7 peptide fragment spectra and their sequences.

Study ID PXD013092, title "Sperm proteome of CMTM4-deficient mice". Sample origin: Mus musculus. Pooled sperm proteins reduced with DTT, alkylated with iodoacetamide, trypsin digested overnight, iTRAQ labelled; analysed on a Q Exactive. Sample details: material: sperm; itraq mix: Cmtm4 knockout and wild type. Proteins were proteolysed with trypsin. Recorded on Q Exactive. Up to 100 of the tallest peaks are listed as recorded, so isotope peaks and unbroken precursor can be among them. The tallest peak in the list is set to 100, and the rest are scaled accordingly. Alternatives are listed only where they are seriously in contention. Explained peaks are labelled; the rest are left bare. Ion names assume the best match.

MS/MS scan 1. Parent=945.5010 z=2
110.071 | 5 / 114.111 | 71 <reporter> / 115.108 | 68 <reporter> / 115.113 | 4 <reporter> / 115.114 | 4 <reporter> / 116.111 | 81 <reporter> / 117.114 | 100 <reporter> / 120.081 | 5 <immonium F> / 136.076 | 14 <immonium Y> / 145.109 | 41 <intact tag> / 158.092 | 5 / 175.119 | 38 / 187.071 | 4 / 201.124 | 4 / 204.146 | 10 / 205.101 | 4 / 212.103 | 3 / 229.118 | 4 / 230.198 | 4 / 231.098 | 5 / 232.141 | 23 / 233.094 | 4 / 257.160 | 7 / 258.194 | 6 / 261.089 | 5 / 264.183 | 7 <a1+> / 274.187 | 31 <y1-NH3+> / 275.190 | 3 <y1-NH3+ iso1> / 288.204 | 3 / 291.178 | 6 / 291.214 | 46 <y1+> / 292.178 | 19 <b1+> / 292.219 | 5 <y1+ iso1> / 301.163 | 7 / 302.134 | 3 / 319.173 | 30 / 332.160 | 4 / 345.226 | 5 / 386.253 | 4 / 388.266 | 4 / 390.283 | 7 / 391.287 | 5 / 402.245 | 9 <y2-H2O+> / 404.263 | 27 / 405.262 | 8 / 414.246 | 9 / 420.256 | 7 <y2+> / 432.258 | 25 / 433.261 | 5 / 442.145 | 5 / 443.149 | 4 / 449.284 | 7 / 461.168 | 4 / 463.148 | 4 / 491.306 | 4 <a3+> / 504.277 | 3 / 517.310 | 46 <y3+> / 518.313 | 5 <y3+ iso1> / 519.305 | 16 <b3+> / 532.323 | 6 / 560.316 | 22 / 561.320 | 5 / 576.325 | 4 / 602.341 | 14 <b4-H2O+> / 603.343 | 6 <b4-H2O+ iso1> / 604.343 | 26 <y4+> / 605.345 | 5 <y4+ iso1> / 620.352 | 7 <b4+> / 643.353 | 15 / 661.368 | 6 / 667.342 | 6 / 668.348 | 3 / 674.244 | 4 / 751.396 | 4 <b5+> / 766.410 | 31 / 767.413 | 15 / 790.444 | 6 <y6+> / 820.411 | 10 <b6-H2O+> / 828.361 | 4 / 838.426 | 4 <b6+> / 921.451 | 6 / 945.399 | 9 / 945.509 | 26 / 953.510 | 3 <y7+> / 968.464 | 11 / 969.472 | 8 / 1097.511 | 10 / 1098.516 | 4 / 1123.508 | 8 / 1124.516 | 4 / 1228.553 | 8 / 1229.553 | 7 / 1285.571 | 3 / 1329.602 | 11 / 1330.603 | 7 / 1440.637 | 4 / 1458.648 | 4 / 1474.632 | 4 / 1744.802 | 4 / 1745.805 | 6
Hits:
- [+144.1021]-FLNTMSVYSVSPEK[+144.1021] (confidence 99%)

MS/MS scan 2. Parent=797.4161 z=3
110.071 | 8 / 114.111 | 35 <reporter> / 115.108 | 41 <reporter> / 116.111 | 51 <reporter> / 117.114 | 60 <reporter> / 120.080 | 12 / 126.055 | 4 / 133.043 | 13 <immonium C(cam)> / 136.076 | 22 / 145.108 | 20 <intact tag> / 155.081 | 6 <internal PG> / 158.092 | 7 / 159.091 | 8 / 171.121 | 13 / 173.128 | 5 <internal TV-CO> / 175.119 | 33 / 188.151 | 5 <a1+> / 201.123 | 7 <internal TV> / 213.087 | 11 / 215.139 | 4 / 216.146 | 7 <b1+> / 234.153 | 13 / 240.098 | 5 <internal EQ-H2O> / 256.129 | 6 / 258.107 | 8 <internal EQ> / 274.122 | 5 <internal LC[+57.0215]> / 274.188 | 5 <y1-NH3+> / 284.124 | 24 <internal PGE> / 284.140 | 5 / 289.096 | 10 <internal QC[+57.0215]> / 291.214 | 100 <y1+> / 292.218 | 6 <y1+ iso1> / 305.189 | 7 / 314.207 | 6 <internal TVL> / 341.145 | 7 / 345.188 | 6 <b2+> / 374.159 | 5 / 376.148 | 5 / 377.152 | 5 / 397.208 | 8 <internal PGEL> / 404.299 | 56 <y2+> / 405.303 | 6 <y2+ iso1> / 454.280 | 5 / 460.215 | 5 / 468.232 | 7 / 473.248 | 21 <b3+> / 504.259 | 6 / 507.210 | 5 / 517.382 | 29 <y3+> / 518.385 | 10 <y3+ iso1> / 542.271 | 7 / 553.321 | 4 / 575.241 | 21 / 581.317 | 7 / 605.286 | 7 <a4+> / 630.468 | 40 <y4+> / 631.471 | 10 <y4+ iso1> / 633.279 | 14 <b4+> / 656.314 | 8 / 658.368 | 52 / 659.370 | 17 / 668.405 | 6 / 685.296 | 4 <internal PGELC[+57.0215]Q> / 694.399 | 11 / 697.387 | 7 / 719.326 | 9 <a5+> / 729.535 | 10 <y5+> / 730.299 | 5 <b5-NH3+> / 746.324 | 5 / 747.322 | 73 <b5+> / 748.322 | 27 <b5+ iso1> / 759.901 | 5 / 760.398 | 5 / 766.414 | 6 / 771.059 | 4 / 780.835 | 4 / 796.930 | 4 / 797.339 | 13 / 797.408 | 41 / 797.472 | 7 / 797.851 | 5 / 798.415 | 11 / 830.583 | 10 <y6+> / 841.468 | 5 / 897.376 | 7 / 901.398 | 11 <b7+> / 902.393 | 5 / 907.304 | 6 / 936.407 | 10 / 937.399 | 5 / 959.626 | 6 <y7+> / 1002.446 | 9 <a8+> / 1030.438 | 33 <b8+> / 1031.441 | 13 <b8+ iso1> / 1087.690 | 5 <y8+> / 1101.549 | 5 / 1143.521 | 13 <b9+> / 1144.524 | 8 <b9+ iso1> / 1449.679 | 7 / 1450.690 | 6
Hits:
- [+144.1021]-AEQC[+57.0215]NPGELC[+57.0215]QETVLLIK[+144.1021] (confidence 99%)

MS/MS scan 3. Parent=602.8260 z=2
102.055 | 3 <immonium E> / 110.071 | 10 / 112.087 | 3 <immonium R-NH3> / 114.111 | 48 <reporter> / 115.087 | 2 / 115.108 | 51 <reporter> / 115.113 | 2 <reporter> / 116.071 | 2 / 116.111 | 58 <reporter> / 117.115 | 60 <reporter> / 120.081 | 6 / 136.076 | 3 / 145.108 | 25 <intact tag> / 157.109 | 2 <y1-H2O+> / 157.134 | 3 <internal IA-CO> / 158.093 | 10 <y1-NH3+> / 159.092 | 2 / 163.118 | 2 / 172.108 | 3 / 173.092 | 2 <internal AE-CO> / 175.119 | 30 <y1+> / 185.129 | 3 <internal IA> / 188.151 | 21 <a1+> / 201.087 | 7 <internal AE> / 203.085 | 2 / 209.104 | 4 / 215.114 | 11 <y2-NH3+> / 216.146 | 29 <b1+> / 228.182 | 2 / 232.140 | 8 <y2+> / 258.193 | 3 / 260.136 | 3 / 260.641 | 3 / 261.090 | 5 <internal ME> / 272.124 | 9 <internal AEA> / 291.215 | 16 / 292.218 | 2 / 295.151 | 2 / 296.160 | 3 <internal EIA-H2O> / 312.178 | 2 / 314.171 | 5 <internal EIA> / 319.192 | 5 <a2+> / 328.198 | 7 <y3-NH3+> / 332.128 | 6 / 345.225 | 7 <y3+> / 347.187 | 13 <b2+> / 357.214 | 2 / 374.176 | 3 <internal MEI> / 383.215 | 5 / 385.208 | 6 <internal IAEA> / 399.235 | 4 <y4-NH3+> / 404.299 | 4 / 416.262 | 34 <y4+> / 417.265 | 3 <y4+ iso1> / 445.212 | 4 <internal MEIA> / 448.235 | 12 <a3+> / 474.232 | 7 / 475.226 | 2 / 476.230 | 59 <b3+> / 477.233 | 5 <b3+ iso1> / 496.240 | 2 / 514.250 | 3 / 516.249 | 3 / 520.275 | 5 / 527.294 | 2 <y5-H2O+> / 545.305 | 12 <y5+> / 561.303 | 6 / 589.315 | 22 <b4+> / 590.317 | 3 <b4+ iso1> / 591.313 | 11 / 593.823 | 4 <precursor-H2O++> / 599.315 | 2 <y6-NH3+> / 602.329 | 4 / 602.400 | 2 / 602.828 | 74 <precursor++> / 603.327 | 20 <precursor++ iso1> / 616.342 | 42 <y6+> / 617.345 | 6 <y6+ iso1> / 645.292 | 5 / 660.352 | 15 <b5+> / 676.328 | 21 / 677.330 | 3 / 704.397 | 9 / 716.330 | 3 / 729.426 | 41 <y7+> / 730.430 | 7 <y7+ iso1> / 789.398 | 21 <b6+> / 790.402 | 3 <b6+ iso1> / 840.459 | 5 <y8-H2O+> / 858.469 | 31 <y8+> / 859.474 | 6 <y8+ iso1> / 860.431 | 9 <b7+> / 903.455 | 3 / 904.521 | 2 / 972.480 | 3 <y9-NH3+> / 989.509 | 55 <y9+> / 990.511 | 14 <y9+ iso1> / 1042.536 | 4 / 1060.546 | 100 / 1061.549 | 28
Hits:
- [+144.1021]-AMEIAEALGR (confidence 99%)

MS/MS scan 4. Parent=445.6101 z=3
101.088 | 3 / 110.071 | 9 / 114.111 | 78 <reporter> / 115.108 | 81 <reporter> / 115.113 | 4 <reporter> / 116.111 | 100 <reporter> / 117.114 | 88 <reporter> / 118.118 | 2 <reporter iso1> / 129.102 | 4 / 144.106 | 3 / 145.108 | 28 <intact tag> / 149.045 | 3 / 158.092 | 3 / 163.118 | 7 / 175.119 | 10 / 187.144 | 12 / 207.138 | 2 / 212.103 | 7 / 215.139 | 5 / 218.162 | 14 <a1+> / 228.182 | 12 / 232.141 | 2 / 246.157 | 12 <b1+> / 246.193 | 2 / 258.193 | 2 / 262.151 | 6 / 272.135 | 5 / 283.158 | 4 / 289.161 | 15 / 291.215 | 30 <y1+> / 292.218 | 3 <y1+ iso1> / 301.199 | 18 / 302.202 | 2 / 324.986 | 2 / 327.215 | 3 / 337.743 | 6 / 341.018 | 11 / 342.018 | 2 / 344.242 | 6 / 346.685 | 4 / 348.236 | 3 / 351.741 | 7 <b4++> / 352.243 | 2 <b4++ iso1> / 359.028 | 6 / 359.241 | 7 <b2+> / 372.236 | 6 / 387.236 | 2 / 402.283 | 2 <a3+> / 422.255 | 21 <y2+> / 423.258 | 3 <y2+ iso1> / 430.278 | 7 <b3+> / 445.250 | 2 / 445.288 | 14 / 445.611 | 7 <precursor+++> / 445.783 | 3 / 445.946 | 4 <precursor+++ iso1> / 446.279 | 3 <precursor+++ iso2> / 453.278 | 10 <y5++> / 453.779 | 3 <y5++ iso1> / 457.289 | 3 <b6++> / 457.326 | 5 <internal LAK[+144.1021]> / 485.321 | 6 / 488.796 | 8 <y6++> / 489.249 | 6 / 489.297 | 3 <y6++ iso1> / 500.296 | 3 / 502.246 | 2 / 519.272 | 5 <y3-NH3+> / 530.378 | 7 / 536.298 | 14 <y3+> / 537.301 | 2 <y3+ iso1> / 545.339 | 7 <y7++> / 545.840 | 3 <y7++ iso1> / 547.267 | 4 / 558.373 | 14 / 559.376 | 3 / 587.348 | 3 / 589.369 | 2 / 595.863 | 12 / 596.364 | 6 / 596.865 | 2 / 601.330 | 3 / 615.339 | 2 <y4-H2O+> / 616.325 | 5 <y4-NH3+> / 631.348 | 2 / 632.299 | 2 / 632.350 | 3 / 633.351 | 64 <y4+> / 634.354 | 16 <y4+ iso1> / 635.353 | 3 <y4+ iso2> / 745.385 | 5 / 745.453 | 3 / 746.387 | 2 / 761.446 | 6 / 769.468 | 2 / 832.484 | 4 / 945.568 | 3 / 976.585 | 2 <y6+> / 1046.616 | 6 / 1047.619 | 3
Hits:
- [+144.1021]-TLAK[+144.1021]PNMK[+144.1021] (confidence 99%)

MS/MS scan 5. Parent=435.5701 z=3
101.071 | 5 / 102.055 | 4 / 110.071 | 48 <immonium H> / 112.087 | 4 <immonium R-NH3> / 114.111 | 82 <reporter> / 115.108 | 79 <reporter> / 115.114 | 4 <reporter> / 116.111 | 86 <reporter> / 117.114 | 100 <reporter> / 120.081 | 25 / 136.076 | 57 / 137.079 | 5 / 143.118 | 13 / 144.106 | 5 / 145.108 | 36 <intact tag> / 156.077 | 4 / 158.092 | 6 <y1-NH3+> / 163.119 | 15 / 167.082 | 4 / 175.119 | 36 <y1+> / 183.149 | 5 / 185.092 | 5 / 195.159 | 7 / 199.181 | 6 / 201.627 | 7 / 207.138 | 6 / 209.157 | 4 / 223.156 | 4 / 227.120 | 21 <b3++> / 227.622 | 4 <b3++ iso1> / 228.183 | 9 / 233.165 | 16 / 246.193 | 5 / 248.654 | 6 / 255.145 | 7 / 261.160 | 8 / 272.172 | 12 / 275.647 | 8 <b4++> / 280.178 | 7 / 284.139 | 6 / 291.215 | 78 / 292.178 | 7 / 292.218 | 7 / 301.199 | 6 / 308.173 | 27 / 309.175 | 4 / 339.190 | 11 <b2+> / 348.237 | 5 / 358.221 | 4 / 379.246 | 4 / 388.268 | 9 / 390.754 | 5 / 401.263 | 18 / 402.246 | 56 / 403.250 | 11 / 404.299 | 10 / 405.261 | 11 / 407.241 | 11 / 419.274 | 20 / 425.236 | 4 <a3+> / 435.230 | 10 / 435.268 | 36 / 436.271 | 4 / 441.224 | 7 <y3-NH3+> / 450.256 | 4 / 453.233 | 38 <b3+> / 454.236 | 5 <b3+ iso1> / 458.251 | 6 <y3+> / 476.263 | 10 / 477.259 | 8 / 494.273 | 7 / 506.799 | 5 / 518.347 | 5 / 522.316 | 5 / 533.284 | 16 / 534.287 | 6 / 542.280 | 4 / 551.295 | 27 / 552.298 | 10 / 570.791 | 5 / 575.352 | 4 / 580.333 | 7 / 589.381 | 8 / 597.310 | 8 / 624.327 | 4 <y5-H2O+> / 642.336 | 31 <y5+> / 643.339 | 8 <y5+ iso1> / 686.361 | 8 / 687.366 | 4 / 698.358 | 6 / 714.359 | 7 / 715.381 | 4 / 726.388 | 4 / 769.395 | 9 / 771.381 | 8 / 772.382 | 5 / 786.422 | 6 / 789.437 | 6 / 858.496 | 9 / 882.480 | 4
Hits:
- [+144.1021]-GHNPLPSPWR (confidence 95%)

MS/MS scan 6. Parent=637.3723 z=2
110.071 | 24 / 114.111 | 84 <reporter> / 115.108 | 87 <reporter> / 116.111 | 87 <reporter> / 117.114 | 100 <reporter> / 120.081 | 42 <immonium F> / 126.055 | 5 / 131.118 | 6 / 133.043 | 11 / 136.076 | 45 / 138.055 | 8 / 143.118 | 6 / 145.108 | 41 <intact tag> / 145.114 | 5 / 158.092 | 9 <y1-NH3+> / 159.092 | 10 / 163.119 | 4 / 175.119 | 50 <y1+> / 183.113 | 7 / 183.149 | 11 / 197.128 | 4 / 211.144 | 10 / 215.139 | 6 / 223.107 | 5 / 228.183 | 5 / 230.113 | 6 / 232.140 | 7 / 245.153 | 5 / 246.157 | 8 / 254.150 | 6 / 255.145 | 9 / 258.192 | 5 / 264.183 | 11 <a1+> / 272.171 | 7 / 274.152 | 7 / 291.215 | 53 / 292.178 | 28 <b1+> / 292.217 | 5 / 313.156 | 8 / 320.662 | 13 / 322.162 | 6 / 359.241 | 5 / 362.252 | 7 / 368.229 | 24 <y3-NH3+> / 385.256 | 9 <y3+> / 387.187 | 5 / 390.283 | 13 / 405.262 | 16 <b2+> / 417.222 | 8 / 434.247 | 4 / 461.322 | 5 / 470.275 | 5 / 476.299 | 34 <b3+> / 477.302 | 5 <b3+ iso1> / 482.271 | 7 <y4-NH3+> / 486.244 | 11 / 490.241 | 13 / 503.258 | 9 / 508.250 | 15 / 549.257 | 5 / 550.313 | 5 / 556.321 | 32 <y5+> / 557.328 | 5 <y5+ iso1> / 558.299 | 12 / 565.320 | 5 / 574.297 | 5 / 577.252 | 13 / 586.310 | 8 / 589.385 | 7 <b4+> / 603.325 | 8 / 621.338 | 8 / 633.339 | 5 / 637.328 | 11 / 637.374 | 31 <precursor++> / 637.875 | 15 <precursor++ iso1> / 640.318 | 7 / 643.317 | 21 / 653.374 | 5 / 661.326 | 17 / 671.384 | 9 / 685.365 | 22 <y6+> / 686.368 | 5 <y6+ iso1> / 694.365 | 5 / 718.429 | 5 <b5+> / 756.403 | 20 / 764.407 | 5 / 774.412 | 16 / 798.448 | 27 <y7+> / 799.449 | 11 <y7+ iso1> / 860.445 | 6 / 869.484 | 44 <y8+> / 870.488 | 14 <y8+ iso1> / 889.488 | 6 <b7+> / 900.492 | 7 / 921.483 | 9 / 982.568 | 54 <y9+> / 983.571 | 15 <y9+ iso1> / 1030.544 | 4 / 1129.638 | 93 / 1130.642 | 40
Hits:
- [+144.1021]-FLALEGNPLR (confidence 99%)

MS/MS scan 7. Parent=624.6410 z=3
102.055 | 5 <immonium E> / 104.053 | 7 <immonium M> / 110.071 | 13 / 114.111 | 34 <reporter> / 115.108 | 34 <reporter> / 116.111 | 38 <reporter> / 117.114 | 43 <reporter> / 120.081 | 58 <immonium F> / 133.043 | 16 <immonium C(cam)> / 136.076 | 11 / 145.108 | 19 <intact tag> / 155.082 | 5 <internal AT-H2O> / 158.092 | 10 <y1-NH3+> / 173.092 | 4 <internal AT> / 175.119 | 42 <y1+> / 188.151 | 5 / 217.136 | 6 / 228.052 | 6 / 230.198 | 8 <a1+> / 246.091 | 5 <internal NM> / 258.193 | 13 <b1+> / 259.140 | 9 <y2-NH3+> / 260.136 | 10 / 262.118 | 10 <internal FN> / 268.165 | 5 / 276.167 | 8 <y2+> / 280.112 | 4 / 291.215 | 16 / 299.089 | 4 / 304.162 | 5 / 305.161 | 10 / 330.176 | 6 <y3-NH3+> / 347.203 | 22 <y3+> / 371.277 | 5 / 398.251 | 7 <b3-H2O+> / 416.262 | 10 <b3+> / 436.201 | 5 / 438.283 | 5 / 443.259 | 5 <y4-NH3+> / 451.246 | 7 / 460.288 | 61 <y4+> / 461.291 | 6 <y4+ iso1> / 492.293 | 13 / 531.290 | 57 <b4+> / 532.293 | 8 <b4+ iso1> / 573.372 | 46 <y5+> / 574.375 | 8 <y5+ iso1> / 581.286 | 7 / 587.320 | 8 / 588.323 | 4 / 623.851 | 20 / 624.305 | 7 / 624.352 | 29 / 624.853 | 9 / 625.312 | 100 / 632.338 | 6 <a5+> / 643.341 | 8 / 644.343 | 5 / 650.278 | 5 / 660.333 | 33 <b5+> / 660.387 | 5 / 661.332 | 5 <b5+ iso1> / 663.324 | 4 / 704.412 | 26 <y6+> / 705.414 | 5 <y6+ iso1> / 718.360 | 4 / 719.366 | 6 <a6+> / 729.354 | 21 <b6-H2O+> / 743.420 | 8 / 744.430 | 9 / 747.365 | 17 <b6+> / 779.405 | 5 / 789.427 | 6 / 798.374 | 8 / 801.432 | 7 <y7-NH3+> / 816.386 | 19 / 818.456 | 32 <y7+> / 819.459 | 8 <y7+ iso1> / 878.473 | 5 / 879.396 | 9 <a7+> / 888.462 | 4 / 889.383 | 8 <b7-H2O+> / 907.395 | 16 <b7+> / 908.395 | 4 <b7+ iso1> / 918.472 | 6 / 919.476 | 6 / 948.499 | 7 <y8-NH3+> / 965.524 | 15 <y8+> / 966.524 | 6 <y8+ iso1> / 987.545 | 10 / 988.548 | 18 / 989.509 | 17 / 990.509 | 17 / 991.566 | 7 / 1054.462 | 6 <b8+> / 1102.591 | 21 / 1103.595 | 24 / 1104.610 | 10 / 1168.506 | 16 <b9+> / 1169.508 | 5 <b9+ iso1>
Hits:
- [+144.1021]-LGTDESC[+57.0215]FNMILATR (confidence 99%)